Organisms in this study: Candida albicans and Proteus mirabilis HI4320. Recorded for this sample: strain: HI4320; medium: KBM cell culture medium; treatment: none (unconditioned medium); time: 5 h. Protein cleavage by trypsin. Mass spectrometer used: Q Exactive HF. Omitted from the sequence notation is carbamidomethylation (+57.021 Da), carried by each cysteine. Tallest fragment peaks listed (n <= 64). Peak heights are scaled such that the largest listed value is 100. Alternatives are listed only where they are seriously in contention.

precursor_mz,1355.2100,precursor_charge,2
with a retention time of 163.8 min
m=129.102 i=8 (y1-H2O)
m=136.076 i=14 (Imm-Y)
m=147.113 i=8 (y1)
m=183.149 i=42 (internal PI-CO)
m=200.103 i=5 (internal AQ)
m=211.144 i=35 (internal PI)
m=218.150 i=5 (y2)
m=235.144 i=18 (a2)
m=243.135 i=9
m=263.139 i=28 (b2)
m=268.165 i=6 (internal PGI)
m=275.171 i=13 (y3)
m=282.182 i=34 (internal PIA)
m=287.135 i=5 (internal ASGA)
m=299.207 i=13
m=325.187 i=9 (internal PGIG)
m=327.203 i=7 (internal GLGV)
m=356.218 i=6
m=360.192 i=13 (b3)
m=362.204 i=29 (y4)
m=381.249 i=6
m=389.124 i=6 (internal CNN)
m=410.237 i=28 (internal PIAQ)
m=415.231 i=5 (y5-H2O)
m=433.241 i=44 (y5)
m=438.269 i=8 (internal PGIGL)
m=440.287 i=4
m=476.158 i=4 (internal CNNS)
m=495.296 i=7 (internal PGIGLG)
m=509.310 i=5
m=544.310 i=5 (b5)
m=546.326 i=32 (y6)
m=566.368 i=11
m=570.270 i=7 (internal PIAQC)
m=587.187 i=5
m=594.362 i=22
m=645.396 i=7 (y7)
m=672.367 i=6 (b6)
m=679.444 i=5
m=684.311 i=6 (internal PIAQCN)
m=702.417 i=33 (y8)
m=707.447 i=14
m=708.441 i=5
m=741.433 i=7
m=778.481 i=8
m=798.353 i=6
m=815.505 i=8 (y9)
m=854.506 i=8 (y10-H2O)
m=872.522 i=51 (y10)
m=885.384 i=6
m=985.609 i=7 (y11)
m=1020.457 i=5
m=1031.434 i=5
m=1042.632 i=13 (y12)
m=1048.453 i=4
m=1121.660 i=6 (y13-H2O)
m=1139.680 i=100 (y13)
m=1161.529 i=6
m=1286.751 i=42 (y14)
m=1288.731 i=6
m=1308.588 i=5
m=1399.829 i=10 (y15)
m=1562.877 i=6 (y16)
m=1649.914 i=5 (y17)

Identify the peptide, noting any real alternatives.
VYPIAQCNNSYIFPGIGLGVIASGAK
Estimated confidence: 99%

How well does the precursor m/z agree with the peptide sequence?
Taking 1355.2071 as the calculated m/z, the error equals +2.2 ppm.